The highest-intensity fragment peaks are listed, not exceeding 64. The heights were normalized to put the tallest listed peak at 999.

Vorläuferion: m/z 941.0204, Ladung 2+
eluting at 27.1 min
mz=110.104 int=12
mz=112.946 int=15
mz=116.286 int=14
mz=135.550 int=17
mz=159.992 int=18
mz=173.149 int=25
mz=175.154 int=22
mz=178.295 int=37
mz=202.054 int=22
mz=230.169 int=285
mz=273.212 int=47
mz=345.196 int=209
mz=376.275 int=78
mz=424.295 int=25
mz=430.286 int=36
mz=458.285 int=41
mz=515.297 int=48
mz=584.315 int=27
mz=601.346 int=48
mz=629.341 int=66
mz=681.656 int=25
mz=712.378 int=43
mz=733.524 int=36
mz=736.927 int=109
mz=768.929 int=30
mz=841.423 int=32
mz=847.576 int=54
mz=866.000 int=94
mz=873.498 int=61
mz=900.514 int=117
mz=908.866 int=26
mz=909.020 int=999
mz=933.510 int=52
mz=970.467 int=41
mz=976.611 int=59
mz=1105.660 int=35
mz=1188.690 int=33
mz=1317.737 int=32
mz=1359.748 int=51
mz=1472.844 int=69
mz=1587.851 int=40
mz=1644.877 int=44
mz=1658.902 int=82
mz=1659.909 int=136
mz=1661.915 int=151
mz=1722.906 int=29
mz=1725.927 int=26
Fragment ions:
- 376.275: y1 +K(+229.16)
- 733.524: y2 +K(+229.16)
- 847.576: y3 +N
- 976.611: y4 +E
- 1105.660: y5 +E
- 712.378: y8++ +GNM(+15.99)
- 768.929: y9++ +L
- 345.196: b1 +(+229.16)-D
- 458.285: b2 +L
- 515.297: b3 +G
- 629.341: b4 +N
- 1188.690: y6-CH4SO
- 1472.844: y9-CH4SO
- 736.927: y9-CH4SO++
- 841.423: b6-CH4SO
- 970.467: b7-CH4SO
- 430.286: a2
- 601.346: a4
- 909.020: precursor-CH4SO++
- 230.169: whole tag
Suggested sequence: (+229.16)-DLGNM(+15.99)EENK(+229.16)K(+229.16) - very strong
Molecular formula: C71[13C]12H140N17[15N]3O26S
Calculated monoisotopic mass: 1880.0282 Da
Precursor mass error: -1.0 ppm
Matched intensity: 65%
Bond coverage: 9 of 9
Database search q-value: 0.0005

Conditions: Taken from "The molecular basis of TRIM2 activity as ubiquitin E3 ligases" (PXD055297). Species listed for the study: Homo sapiens and Mus musculus. Digestion was done with trypsin. Fragmentation = HCD.